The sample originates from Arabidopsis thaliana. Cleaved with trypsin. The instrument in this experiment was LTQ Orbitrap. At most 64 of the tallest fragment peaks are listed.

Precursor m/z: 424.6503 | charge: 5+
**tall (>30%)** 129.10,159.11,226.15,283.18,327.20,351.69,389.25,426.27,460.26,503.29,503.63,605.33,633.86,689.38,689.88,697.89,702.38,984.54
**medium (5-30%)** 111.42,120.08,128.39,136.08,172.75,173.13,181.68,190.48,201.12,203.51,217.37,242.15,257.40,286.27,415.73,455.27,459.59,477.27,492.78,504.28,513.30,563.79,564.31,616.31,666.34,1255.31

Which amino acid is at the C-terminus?
Arginine, symbol R.

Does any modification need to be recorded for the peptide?
No modification to report.

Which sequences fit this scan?
KPTVSVIQGPKPGKPTDLTR (confidence 0.99)

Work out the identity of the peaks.
173.13: int. TV-CO, 201.12: int. TV, 226.15: b2, 242.15: int. IQ, 283.18: int. GPK, 327.20: b3, 351.69: y6^2, 389.25: y3, 426.27: b4, 492.78: y9^2, 503.29: y14^3, 503.63: y14^3+i, 504.28: y4, 513.30: b5, 605.33: y5, 633.86: y12^2, 689.38: y13-NH3^2, 697.89: y13^2, 702.38: y6, 984.54: y9

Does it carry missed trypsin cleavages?
No missed cleavages.